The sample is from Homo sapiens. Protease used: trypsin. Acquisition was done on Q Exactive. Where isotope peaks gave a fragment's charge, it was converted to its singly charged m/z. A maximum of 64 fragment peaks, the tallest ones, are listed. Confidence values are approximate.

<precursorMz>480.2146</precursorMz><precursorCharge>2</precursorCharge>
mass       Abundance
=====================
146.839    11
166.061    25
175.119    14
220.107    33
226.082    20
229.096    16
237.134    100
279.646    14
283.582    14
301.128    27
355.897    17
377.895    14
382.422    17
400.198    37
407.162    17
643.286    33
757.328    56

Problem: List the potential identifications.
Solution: VHYENNSP (confidence 95%)

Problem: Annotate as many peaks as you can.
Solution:
237.134 b2
400.198 b3
643.286 b5
757.328 b6
301.128 internal-HY